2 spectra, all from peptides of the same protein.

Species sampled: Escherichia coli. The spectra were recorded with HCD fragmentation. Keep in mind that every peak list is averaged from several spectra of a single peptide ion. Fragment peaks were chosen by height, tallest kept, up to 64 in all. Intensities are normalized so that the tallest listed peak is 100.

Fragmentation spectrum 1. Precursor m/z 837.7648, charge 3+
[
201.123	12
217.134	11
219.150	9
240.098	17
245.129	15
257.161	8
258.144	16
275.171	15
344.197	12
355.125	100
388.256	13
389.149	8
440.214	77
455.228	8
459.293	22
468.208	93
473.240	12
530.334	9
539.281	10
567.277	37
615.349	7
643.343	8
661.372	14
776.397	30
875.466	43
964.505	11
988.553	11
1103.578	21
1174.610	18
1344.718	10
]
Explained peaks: [(275.171, "y2"), (388.256, "y3"), (459.293, "y4"), (530.334, "y5"), (661.372, "y6"), (776.397, "y7"), (875.466, "y8"), (988.553, "y9"), (1103.578, "y10"), (1174.610, "y11"), (1344.718, "y13"), (240.098, "b2"), (355.125, "b3"), (468.208, "b4"), (567.277, "b5"), (257.161, "y2-H2O"), (258.144, "y2-NH3"), (440.214, "a4"), (539.281, "a5"), (217.134, "PF-CO internal"), (245.129, "PF internal"), (344.197, "PFV internal"), (389.149, "DMAA internal"), (473.240, "PFVE internal"), (643.343, "PFVEGL internal")]
Best hit: E[Glu->pyro-Glu]QDLVQPFVEGLADIVDMAAIQK, confident, 99%

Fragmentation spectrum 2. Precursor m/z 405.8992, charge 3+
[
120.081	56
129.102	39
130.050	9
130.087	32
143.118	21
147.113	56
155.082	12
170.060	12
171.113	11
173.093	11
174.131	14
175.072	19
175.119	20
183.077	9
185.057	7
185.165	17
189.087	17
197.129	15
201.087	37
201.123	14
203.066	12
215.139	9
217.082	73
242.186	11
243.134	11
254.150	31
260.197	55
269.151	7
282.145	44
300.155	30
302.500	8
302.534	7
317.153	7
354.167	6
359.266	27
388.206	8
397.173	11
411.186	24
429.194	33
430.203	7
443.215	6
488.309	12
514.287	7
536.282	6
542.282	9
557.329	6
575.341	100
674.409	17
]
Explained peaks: [(147.113, "y1"), (260.197, "y2"), (359.266, "y3"), (488.309, "y4"), (575.341, "y5"), (674.409, "y6"), (201.087, "b2"), (300.155, "b3"), (429.194, "b4"), (542.282, "b5"), (129.102, "y1-H2O"), (130.087, "y1-NH3"), (242.186, "y2-H2O"), (557.329, "y5-H2O"), (183.077, "b2-H2O"), (282.145, "b3-H2O"), (411.186, "b4-H2O"), (173.093, "a2"), (514.287, "a5"), (143.118, "AV-CO internal"), (171.113, "AV internal"), (189.087, "SE-CO internal"), (215.139, "EI-CO internal"), (217.082, "SE internal"), (243.134, "EI internal"), (430.203, "b4 iso1")]
Best hit: EAVEIVSEVLK, confident, 99%

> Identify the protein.
Phosphoglucomutase (pgm, P36938).

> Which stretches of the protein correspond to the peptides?
EQDLVQPFVEGLADIVDMAAIQK (204-226), EAVEIVSEVLK (534-544).

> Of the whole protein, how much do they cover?
Sequence coverage is 6% (34 of 546 residues).